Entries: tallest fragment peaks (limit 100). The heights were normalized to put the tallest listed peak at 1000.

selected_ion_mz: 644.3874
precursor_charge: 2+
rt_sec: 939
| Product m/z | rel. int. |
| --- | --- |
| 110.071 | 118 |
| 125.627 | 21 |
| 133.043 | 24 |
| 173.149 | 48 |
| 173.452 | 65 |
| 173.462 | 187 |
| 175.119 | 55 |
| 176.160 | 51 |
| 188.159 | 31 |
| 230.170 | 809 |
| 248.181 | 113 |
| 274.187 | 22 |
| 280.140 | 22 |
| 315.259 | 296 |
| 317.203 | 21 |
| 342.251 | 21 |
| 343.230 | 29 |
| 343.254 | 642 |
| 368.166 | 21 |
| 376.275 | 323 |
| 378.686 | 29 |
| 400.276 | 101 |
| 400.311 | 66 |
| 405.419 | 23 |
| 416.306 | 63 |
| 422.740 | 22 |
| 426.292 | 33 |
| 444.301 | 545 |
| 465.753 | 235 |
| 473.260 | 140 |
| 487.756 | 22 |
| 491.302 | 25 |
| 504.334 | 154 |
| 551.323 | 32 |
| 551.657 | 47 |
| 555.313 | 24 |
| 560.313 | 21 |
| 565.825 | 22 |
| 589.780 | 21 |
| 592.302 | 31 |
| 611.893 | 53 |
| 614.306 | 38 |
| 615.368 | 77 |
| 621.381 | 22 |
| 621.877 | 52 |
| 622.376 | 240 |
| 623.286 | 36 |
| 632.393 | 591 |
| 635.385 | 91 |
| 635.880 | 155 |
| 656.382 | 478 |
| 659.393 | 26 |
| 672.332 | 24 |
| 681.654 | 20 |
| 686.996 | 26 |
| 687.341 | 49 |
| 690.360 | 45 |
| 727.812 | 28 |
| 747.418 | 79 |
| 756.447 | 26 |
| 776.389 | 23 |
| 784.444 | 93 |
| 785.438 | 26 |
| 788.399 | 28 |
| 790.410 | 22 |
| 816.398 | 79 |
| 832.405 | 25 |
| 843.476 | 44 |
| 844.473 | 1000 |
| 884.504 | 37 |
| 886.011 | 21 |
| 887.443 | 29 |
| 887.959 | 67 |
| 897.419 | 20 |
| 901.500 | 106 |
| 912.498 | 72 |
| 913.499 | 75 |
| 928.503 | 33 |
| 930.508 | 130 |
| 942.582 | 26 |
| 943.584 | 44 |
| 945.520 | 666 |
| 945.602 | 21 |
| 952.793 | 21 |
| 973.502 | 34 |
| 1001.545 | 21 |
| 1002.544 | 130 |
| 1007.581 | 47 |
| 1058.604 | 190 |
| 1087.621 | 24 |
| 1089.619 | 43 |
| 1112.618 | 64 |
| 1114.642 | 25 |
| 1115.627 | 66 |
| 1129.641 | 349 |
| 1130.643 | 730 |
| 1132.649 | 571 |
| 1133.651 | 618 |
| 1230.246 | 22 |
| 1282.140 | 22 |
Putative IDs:
- [TMT6plex]-ITPDQQK[TMT6plex] (confidence 99%)
Matched intensity: 52%
Bonds covered: 6 of 6
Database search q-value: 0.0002
Protein match: Ras-related protein Rab-8A (RAB8A, P61006)
Order taken from the database: none
Identified fragments:
844.473 → y5
230.170 → cleaved tag
945.520 → y6
343.254 → b1
632.393 → y3
444.301 → b2
656.382 → b4
376.275 → y1
315.259 → a1
635.880 → parent-NH3++
504.334 → y2
473.260 → y6++
784.444 → b5
635.385 → parent-H2O++
747.418 → y4
615.368 → y3-NH3
913.499 → b6 iso1
912.498 → b6
416.306 → a2
884.504 → a6
426.292 → b2-H2O
756.447 → a5
422.740 → y5++

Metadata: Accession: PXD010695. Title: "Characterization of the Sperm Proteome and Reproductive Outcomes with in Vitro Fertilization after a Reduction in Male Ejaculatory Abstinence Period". Sampled organism(s): Homo sapiens. Sample details: material: sperm from semen; clinical group: normal. For digestion, trypsin was used. Peptides were fragmented with HCD and the spectra were recorded on Orbitrap Fusion.